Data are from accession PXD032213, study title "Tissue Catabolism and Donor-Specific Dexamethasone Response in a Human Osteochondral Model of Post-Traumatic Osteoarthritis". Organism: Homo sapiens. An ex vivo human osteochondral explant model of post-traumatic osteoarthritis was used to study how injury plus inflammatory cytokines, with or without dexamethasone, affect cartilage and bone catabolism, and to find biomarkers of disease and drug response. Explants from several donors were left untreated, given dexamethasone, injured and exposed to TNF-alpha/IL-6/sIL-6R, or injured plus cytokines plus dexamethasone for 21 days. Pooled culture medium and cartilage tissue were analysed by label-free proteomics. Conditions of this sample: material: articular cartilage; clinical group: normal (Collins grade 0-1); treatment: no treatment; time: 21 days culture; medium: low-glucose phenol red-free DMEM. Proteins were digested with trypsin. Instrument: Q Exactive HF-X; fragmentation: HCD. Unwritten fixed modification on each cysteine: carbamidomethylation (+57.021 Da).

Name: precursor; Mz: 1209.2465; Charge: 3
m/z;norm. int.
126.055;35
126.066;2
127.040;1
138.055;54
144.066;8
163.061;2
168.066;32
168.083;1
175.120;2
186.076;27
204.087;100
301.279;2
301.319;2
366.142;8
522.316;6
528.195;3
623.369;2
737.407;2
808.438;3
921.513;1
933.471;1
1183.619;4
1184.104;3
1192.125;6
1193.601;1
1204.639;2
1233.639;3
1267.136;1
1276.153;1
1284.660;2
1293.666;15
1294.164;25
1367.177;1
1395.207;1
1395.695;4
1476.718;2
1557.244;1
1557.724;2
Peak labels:
- 175.12: y1 +R
- 522.32: y4 +PHL
- 623.37: y5 +T
- 737.41: y6 +N
- 808.44: y7 +A
- 921.51: y8 +L
- 933.47: y18^2+
- 1204.64: b12
- 138.06: HexNAc fragment
- 144.07: HexNAc fragment
- 168.07: HexNAc-2H2O
- 186.08: HexNAc-H2O
- 204.09: HexNAc
- 366.14: HexHexNAc
- 528.20: Hex2HexNAc
- 1192.13: Y0^2+
- 1293.67: Y1^2+
- 1395.21: Y2^2+
- 1557.24: Y4^2+
- 1294.16: Y1^2+ isotope
Best hit: LGLSFNSISAVDNGSLANTPHLR with an N-glycan of about 1241 Da, composition not settled, taking the precursor as the M+1 isotope peak
Confidence: highly likely, 90%
Precursor neutral mass: 3624.718 Da